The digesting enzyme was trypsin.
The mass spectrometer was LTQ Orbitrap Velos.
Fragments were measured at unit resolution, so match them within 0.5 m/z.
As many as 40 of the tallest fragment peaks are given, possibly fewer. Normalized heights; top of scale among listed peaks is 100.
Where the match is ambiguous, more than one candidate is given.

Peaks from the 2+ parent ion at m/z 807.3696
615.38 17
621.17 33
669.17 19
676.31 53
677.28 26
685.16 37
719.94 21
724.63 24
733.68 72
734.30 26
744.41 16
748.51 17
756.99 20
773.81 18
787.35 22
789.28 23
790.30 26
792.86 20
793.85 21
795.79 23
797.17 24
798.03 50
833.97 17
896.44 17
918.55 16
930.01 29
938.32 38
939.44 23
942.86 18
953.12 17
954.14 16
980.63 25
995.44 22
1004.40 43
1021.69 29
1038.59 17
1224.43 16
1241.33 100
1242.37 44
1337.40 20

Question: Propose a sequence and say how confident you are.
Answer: MLQPC(mmts)GPPPEKLEE [near certain, 99%]

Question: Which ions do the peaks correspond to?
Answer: y6 744.41, y8 938.32, y9 995.44, y11 1241.33, y11 2+ 621.17, y12 2+ 685.16, b6 676.31, b11 1224.43, b12 1337.40, b13 2+ 733.68, precursor-H2O 2+ 798.03, b6 isotope 677.28, y8 isotope 939.44, y11 isotope 1242.37